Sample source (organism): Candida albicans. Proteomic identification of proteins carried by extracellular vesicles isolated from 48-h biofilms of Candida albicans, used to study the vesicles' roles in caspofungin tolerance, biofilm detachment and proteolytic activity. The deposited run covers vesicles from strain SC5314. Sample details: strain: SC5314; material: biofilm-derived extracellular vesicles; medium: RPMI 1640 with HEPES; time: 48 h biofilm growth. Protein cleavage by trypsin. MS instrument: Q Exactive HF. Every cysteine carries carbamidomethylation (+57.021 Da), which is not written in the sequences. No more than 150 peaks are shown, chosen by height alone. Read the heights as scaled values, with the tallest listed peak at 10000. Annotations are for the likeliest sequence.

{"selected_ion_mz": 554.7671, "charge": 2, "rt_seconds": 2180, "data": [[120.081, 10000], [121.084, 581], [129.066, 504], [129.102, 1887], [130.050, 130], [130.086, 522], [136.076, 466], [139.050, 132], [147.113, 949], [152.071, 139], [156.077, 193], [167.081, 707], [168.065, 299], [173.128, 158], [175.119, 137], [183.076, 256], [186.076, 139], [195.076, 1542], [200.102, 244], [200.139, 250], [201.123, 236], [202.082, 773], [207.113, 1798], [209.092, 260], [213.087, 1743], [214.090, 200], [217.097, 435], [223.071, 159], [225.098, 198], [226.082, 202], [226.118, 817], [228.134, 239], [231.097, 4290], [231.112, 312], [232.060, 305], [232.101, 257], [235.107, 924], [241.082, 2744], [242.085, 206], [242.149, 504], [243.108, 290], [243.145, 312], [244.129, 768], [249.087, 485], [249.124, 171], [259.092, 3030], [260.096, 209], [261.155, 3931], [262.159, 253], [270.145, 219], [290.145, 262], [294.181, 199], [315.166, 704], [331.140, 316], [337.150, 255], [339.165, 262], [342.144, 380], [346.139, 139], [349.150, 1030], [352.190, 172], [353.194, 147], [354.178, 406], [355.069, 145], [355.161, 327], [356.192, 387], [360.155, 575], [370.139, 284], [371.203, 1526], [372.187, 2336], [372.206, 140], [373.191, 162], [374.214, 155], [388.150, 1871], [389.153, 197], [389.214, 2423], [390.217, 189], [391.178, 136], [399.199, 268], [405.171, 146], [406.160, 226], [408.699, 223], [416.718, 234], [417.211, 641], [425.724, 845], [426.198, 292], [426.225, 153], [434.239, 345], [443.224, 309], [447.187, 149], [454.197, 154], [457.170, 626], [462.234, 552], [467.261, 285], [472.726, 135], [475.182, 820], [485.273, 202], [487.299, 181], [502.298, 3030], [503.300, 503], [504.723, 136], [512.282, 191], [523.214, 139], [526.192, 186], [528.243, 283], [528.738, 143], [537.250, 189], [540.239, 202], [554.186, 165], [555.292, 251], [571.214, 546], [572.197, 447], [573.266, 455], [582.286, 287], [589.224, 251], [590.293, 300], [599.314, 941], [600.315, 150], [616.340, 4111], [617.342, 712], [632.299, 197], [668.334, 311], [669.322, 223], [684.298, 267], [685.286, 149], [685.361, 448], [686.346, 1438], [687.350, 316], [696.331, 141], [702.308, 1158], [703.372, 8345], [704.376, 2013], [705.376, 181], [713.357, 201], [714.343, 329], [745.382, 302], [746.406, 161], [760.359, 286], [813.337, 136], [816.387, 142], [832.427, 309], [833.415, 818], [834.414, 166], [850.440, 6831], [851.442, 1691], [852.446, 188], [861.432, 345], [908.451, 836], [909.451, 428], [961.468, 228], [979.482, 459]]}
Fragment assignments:
- y1, 147.113
- y2, 261.155
- y3, 389.214
- y4, 502.298
- y5, 616.340
- y6, 703.372
- y6++, 352.190
- y7, 850.440
- y7++, 425.724
- y8, 979.482
- b2, 259.092
- b3, 406.160
- y1-H2O, 129.102
- y1-NH3, 130.086
- y2-H2O, 243.145
- y2-NH3, 244.129
- y3-H2O, 371.203
- y3-NH3, 372.187
- y4-NH3, 485.273
- y5-NH3, 599.314
- y6-H2O, 685.361
- y6-NH3, 686.346
- y7-H2O, 832.427
- y7-NH3, 833.415
- y7-H2O++, 416.718
- y7-NH3++, 417.211
- y8-H2O, 961.468
- b2-H2O, 241.082
- b3-H2O, 388.150
- b4-H2O, 475.182
- b5-H2O, 589.224
- b6-H2O, 702.308
- a2, 231.097
- internal-NL-CO, 200.139
- internal-SN, 202.082
- internal-FS-CO, 207.113
- internal-FS-H2O, 217.097
- internal-NL, 228.134
- internal-FS, 235.107
- internal-LQ, 242.149
- internal-QN, 243.108
- internal-SNL, 315.166
- internal-FSN-H2O, 331.140
- internal-FSN, 349.150
- internal-NLQ, 356.192
- internal-SNLQ, 443.224
- internal-FSNL, 462.234
- F immonium, 120.081
- F immonium 13C, 121.084
- a2 13C, 232.101
- b2-H2O 13C, 242.085
- b2 13C, 260.096
- y2 13C, 262.159
- y3-H2O 13C, 372.206
- y3-NH3 13C, 373.191
- b3-H2O 13C, 389.153
- y3 13C, 390.217
- y7++ 13C, 426.225
- y4 13C, 503.300
- y5-NH3 13C, 600.315
- y5 13C, 617.342
- y6-NH3 13C, 687.350
- y6 13C, 704.376
- y6 13C2, 705.376
- y7-NH3 13C, 834.414
- y7 13C, 851.442
- y7 13C2, 852.446
Assignment: EEFSNLQNK
How sure: very strong, 99%
Not ruled out: nothing close
Mods: none | Cleavages seen: 8 of 8 | Protein: TMEM205-like domain-containing protein (CAALFM_C113190WA, A0A1D8PFM0) | Residues: 43-51 | Protein's organism: Candida albicans | Observed mass: 1107.520 Da | Order not shown by the fragments: none